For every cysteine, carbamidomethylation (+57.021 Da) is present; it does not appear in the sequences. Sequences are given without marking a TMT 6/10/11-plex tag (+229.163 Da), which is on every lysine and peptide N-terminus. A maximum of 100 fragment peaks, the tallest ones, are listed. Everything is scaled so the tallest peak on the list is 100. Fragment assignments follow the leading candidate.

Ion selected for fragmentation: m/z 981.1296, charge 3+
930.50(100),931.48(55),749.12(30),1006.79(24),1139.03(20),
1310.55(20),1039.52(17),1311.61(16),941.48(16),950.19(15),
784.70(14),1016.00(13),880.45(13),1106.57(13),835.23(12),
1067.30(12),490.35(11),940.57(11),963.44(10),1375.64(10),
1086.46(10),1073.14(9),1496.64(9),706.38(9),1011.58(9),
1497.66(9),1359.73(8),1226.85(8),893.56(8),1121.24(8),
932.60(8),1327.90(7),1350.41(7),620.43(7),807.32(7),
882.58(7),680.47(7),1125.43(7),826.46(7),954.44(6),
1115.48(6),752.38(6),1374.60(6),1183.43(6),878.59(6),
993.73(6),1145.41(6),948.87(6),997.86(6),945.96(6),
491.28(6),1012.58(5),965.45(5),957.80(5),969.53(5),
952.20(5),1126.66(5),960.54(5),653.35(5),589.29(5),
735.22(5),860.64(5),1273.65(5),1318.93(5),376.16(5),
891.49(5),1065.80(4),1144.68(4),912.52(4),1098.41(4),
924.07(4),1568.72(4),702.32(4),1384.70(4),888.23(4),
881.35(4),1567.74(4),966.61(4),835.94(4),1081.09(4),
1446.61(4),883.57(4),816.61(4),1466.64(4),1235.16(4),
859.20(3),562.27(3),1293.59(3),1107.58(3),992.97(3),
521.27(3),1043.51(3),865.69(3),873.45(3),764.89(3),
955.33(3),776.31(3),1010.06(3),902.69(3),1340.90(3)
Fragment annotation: y4 490.35; y8 930.50; y9 +I 1043.51; y11 +DD 1273.65; y12 +T 1374.60; y15^2 +QWA 880.45; b3 +AGY 521.27; b4 +V 620.43; b6 +DF 882.58; b7 +E 1011.58; b10 +NGQ 1310.55; b11 +W 1496.64; b11^2 749.12; b12 +A 1567.74; b12^2 784.70; b13^2 +T 835.23; b15^2 +DD 950.19; b16^2 +I 1006.79; b20^2 1226.85; y8-18 912.52; b10-17 1293.59; y8+i 931.48; b7+i 1012.58; b10+i 1311.61; b11+i 1497.66; b12+i 1568.72
Proposed sequence: AGYVDFENGQWATDDIPDDLN[Deamidated]SIR
Probability: 0.80

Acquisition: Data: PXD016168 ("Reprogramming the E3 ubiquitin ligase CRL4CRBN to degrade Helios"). Organism(s): Homo sapiens. Conditions of this sample: run type: fraction series; strain: Jurkat; material: cells; health: T-cell acute lymphoblastic leukemia cell line; time: 4 hours; tmt channels: vehicle (DMSO) x3, ALV1 1 µM, ALV2 1 µM; fraction: 3. Digestion was done with trypsin. Data were collected with CID fragmentation on Orbitrap Fusion Lumos. Low-resolution MS/MS; allow 0.5 m/z on fragment masses.